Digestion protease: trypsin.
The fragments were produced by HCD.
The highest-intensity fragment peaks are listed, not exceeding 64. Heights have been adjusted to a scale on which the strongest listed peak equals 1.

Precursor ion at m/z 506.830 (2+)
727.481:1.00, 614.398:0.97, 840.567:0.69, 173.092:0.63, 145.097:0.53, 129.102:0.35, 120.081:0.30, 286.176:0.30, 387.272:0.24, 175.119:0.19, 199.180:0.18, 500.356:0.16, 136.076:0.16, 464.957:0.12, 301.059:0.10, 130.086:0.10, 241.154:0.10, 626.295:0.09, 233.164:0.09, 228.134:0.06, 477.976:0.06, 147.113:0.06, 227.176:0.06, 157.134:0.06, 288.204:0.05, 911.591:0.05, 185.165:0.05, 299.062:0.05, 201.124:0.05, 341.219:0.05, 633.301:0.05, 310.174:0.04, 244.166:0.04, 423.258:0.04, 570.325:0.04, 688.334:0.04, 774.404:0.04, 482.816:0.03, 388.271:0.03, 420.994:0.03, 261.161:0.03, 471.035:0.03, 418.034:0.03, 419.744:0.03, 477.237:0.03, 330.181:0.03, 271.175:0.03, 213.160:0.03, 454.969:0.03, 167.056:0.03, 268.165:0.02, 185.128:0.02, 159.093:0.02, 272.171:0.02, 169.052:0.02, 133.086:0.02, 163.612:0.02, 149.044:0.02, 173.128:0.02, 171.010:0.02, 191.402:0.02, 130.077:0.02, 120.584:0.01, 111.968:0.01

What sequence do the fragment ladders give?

The precursor has m/z 506.830 and charge 2+, which gives a neutral mass of 1011.645 Da.

The y-ion series, read from the C-terminus, with a start of 19.018 (water plus a proton):
y1 175.119: +156.101 = R
y2 288.204: +113.085 = L/I
y3 387.272: +99.068 = V
y4 500.356: +113.084 = L/I
y5 614.398: +114.042 = N
y6 727.481: +113.083 = L/I
y7 840.567: +113.086 = L/I
Last y ion to MH+: 172.09 = a gap that fits A + T (order open)

b ions in order from the N-terminus, measured from a proton (1.007):
b2 173.092: +172.085 = a gap that fits A + T (order open)
b3 286.176: +113.084 = L/I

Result: {172.085}LLNLVLR, incomplete where a mass is shown. Read L as L or I.

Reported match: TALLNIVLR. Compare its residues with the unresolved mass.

The gap of 172.085 is TA, calculated 172.085.
Peptide mass: 1011.644 Da (calculated).

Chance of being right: 99%
Annotation:
145.097,a2
157.134,int AL-CO
173.092,b2
175.119,y1
185.128,int AL
185.165,int IV-CO
199.180,int LL-CO
213.160,int IV
227.176,int LL
228.134,int LN
268.165,b3-H2O
271.175,y2-NH3
286.176,b3
288.204,y2
341.219,int LLN
387.272,y3
500.356,y4
614.398,y5
727.481,y6
840.567,y7